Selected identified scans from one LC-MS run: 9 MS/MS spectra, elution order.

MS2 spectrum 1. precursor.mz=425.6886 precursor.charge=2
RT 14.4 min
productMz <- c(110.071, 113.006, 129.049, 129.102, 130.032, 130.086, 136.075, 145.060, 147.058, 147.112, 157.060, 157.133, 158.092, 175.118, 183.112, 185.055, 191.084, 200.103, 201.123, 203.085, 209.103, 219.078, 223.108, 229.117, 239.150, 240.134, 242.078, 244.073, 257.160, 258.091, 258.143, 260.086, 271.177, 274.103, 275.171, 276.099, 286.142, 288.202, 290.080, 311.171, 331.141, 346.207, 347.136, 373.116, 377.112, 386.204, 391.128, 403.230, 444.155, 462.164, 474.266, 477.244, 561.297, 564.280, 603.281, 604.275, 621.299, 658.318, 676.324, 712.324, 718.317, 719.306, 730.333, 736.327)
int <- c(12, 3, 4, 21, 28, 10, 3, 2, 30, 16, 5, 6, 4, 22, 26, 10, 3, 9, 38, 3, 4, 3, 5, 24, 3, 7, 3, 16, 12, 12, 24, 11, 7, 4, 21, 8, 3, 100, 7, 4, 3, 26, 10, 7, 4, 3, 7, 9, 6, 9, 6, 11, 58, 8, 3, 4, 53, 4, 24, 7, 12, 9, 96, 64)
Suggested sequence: C[+71.0371]DSADLR
Confidence: 90%
Protein match: Bcl-2-associated transcription factor 1 (BCLAF1, Q9NYF8)
Organism: Homo sapiens
Marked peaks: 175.12: y1, 288.20: y2, 403.23: y3, 474.27: y4, 561.30: y5, 676.32: y6, 290.08: b2, 377.11: b3, 158.09: y1-NH3, 271.18: y2-NH3, 386.20: y3-NH3, 658.32: y6-H2O, 147.06: a1, 274.10: internal DSA

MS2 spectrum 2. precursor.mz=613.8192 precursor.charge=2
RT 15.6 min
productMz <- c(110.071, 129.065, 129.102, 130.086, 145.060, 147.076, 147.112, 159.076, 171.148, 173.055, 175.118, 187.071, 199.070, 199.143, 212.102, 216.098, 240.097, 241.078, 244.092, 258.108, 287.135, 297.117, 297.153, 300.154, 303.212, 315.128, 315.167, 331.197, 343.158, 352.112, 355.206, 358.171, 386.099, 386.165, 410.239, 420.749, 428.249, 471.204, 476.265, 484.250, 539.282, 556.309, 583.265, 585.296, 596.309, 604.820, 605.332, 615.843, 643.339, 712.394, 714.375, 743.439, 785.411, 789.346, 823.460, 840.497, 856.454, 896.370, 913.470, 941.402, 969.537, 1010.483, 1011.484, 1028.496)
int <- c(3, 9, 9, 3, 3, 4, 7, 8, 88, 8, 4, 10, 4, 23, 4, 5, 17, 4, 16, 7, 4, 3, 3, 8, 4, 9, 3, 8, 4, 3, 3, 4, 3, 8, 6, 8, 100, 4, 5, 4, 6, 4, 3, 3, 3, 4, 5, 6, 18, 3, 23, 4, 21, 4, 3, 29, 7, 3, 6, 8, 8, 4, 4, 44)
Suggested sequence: EQEPTERPLK
Confidence: 90%
Mods: none
Theoretical neutral mass: 1225.6303 Da
Protein match: Death-inducer obliterator 1 (DIDO1, Q9BTC0)
Organism: Homo sapiens
Residues whose order the peaks leave open: E1-Q2, T5-L9
Marked peaks: 147.11: y1, 743.44: y6, 840.50: y7, 420.75: y7^2, 969.54: y8, 258.11: b2, 129.10: y1-H2O, 130.09: y1-NH3, 823.46: y7-NH3, 476.27: y8-H2O^2, 240.10: b2-H2O, 604.82: prec-H2O^2
Likely co-fragmented peptide: VVNGAAASQPPSK [z=2] - 199.14: b2, 331.20: y3, 428.25: y4, 556.31: y5, 643.34: y6, 714.38: y7, 785.41: y8, 856.45: y9, 913.47: y10

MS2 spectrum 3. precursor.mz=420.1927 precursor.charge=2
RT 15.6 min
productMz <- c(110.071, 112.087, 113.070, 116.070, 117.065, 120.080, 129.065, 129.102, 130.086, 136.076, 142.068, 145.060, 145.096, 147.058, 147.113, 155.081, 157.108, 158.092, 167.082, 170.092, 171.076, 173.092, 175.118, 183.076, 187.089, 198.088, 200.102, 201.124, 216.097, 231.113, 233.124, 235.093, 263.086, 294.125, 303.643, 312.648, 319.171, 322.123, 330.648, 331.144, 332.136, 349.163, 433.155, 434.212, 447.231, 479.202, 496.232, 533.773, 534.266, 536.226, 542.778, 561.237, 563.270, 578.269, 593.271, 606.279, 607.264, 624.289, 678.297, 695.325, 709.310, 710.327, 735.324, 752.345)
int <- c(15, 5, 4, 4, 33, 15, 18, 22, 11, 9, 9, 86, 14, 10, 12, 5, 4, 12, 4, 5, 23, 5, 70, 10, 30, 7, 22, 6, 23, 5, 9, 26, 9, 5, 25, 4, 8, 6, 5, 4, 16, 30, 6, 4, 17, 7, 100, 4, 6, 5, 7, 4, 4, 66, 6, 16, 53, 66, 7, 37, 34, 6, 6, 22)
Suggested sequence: SGAQFC[+71.0371]R
Confidence: 90%
Protein match: Isoform 2 of DNA-3-methyladenine glycosylase (MPG, P29372-2)
Organism: Homo sapiens
Marked peaks: 175.12: y1, 349.16: y2, 496.23: y3, 624.29: y4, 312.65: y4^2, 695.33: y5, 752.35: y6, 145.06: b2, 216.10: b3, 157.11: y1-H2O, 158.09: y1-NH3, 332.14: y2-NH3, 479.20: y3-NH3, 606.28: y4-H2O, 607.26: y4-NH3, 678.30: y5-NH3, 735.32: y6-NH3, 198.09: b3-H2O, 117.07: a2, 129.07: internal GA, 200.10: internal AQ, 294.13: internal FC[+71.0371]-CO, 322.12: internal FC[+71.0371], 112.09: immonium R-NH3, 120.08: immonium F

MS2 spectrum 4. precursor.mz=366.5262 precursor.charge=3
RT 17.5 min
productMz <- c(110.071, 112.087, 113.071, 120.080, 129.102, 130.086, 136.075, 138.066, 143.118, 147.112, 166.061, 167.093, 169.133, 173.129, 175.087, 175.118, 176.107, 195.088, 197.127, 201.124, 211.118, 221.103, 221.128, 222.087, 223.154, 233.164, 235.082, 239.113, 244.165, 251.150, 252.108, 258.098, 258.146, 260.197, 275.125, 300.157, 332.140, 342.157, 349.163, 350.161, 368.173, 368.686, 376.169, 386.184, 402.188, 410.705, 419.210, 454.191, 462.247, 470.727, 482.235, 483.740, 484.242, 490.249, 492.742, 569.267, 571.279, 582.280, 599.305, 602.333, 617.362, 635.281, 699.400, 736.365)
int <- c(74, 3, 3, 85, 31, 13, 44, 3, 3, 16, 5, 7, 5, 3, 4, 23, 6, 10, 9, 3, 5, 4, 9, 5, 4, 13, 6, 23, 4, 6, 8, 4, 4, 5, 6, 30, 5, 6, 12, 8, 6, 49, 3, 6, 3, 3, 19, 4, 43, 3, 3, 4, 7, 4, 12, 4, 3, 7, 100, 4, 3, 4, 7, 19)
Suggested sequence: IFTHHLC[+71.0371]R
Confidence: 90%
Protein match: Myb-binding protein 1A (MYBBP1A, Q9BQG0)
Organism: Homo sapiens
Marked peaks: 175.12: y1, 349.16: y2, 175.09: y2^2, 462.25: y3, 599.31: y4, 300.16: y4^2, 736.37: y5, 368.69: y5^2, 419.21: y6^2, 492.74: y7^2, 332.14: y2-NH3, 582.28: y4-NH3, 483.74: y7-H2O^2, 233.16: a2, 211.12: internal TH-CO, 221.10: internal TH-H2O, 223.15: internal HL-CO, 239.11: internal TH, 251.15: internal HL, 275.13: internal HH, 368.17: internal FTH-H2O, 376.17: internal THH, 386.18: internal FTH, 110.07: immonium H, 112.09: immonium R-NH3, 120.08: immonium F

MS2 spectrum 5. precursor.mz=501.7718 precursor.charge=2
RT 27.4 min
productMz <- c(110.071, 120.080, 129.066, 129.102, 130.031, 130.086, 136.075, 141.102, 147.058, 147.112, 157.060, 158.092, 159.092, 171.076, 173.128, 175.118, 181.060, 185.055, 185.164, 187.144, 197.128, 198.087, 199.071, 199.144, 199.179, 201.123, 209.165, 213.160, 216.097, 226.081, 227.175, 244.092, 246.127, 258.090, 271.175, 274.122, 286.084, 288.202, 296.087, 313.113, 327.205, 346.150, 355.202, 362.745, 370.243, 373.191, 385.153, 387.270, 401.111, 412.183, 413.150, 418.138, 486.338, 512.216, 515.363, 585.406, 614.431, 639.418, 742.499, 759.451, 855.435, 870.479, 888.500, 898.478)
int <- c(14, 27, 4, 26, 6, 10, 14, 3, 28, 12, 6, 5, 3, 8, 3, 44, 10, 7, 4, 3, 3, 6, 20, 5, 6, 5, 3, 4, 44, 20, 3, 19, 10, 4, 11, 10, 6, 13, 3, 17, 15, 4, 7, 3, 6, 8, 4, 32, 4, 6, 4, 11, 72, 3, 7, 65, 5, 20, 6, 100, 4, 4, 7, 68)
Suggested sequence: NEC[+71.0371]VVVIR
Confidence: 90%
Protein match: Eukaryotic translation initiation factor 2 subunit 1 (EIF2S1, P05198)
Organism: Homo sapiens
Marked peaks: 175.12: y1, 288.20: y2, 387.27: y3, 486.34: y4, 585.41: y5, 759.45: y6, 888.50: y7, 244.09: b2, 418.14: b3, 158.09: y1-NH3, 271.18: y2-NH3, 370.24: y3-NH3, 870.48: y7-H2O, 226.08: b2-H2O, 401.11: b3-NH3, 216.10: a2, 185.16: internal VI-CO, 199.14: internal VV, 213.16: internal VI, 246.13: internal C[+71.0371]V-CO, 274.12: internal C[+71.0371]V, 373.19: internal C[+71.0371]VV

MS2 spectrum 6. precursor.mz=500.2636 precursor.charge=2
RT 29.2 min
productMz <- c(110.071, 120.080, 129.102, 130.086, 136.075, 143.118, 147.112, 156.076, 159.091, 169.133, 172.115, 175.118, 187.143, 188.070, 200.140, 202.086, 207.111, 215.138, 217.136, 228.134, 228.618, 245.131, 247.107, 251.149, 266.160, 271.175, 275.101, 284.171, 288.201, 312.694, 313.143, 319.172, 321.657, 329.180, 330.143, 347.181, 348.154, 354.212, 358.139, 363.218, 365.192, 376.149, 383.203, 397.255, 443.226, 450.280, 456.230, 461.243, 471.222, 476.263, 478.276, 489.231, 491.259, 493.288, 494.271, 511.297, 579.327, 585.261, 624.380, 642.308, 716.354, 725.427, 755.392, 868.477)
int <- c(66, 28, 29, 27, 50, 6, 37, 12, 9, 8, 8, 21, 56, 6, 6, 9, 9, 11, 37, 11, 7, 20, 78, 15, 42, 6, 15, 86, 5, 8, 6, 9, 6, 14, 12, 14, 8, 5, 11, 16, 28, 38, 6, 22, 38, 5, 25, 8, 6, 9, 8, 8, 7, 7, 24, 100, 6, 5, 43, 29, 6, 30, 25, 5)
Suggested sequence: MLLWHGSR
Confidence: 99%
Mods: none
Theoretical neutral mass: 998.5120 Da
Protein match: Poly [ADP-ribose] polymerase 2 (PARP2, Q9UGN5)
Organism: Homo sapiens
Residues whose order the peaks leave open: G6-S7
Marked peaks: 175.12: y1, 319.17: y3, 456.23: y4, 228.62: y4^2, 642.31: y5, 321.66: y5^2, 755.39: y6, 868.48: y7, 245.13: b2, 313.14: y5-NH3^2, 217.14: a2, 491.26: prec-H2O^2, 110.07: immonium H, 159.09: immonium W

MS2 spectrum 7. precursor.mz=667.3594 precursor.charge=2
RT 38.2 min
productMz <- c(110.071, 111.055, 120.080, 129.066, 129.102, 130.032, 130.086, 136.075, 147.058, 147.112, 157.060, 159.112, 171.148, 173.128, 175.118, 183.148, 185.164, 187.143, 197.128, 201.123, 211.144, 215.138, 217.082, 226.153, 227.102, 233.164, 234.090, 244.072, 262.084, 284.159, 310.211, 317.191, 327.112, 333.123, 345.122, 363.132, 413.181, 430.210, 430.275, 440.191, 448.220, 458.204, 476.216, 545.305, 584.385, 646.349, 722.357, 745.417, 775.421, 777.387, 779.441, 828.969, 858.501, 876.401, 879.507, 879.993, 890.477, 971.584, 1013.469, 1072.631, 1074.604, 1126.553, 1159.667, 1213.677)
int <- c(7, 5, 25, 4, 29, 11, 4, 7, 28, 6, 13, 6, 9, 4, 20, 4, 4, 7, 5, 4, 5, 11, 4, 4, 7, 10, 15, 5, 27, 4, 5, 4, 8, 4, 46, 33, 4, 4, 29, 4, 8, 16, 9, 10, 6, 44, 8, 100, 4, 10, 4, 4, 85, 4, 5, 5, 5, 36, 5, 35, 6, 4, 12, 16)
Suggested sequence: C[+71.0371]STLIVTDLAAR
Confidence: 90%
Protein match: ATP-dependent RNA helicase DDX54 (DDX54, Q8TDD1)
Organism: Homo sapiens
Marked peaks: 175.12: y1, 317.19: y3, 430.28: y4, 545.31: y5, 646.35: y6, 745.42: y7, 858.50: y8, 971.58: y9, 1072.63: y10, 1159.67: y11, 262.08: b2, 363.13: b3, 476.22: b4, 244.07: b2-H2O, 345.12: b3-H2O, 458.20: b4-H2O, 147.06: a1, 234.09: a2, 448.22: a4, 173.13: internal VT-CO, 187.14: internal TL-CO, 197.13: internal TL-H2O, 201.12: internal VT, 215.14: internal TL, 217.08: internal TD

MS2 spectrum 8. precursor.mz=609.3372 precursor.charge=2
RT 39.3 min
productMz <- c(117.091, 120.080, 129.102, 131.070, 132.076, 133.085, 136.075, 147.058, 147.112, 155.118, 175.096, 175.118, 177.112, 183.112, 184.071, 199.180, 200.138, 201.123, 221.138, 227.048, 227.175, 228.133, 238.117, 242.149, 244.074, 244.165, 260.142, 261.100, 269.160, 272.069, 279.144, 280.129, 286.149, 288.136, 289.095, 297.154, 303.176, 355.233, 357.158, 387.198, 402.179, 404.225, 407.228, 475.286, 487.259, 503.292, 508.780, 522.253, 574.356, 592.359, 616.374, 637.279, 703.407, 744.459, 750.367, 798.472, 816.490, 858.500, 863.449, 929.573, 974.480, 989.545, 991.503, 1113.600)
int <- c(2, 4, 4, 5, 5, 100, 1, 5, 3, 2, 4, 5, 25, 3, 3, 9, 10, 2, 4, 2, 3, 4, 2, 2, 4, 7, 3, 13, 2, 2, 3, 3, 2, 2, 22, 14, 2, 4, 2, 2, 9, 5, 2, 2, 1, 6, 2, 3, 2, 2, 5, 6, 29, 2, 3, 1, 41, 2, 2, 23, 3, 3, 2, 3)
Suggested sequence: NC[+71.0371]IISLVTQR
Confidence: 90%
Protein match: Exosome complex component RRP4 (EXOSC2, Q13868)
Organism: Homo sapiens
Marked peaks: 175.12: y1, 303.18: y2, 404.23: y3, 503.29: y4, 616.37: y5, 703.41: y6, 816.49: y7, 929.57: y8, 289.10: b2, 402.18: b3, 286.15: y2-NH3, 387.20: y3-NH3, 798.47: y7-H2O, 272.07: b2-NH3, 261.10: a2

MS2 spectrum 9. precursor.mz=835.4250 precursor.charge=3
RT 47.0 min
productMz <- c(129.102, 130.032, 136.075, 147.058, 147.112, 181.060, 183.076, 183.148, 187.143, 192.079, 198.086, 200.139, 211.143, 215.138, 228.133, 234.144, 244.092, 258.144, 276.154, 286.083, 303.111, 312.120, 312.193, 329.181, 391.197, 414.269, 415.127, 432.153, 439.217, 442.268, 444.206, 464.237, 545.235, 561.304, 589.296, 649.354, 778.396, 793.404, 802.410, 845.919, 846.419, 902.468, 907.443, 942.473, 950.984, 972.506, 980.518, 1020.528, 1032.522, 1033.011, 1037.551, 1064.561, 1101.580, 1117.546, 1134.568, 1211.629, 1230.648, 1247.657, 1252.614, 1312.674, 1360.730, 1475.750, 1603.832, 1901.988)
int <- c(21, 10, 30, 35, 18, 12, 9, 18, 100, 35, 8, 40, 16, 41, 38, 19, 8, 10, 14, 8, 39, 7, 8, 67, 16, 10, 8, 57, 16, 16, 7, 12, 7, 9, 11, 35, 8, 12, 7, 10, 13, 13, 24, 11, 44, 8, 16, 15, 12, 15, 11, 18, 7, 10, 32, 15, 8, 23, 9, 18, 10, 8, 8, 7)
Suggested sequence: C[+71.0371]QEIGVSLNELLNLNSNKTESK
Confidence: 90%
Protein match: Zinc finger C3H1 domain-containing protein (ZFC3H1, O60293)
Organism: Homo sapiens
Marked peaks: 147.11: y1, 234.14: y2, 464.24: y4, 793.40: y7, 907.44: y8, 1020.53: y9, 1134.57: y10, 1247.66: y11, 1360.73: y12, 1603.83: y14, 802.41: y14^2, 902.47: y16^2, 980.52: y18^2, 1101.58: y20^2, 303.11: b2, 432.15: b3, 545.24: b4, 129.10: y1-H2O, 1117.55: y10-NH3, 286.08: b2-NH3, 415.13: b3-NH3, 147.06: a1, 444.21: internal SLNE

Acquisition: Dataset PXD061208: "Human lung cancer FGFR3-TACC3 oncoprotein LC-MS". The sample under study is from Homo sapiens. RIPA lysis, anti-FLAG M2 bead immunoprecipitation, FASP trypsin digestion; nanoLC (C18, 60 min gradient) on Orbitrap Exploris 480 with FAIMS (-40/-60 V), DDA HCD, label-free. Sample details: strain: A549; material: cell lysate immunoprecipitate; genotype: FGFR3 overexpression; extract: anti-FLAG immunoprecipitation. Digestion of the proteins employed trypsin. The instrument in this experiment was Orbitrap Exploris 480; ions were fragmented by HCD.